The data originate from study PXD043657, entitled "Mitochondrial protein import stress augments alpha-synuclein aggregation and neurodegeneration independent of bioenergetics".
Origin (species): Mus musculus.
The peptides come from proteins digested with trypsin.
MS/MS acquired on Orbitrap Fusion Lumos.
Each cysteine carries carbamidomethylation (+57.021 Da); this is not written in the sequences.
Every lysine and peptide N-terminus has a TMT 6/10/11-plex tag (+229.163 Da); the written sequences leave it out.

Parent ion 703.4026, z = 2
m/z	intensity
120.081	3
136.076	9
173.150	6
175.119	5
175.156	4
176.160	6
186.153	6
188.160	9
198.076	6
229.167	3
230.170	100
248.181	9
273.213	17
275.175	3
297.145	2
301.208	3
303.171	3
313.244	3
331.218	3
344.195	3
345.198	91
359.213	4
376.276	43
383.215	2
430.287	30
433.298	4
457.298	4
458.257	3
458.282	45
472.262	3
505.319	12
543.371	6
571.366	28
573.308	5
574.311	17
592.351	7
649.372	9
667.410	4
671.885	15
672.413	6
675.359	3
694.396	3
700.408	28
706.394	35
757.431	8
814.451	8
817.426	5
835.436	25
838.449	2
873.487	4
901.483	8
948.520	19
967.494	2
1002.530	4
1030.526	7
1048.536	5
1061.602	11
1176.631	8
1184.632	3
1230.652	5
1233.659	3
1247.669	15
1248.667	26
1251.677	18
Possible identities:
  DILEGGSEK, confident
Modifications: only the fixed ones; Calculated mass: 1404.7866 Da; Precursor error: +2.9 ppm; Explained intensity: 68%; Backbone bonds with an ion: 8 of 8; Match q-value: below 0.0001; Protein match: Synaptotagmin-3 (Syt3, O35681); Measured neutral mass: 1404.791 Da; Stretches of unproven order: none
Assigned peaks: 230.17 whole tag; 345.20 b1; 376.28 y1; 430.29 a2; 458.28 b2; 505.32 y2; 543.37 a3; 571.37 b3; 592.35 y3; 649.37 y4; 672.41 a4; 694.40 precursor-H2O^2+; 700.41 b4; 706.39 y5; 757.43 b5; 814.45 b6; 817.43 y6-H2O; 835.44 y6; 873.49 a7; 901.48 b7; 948.52 y7; 1002.53 a8; 1030.53 b8; 1061.60 y8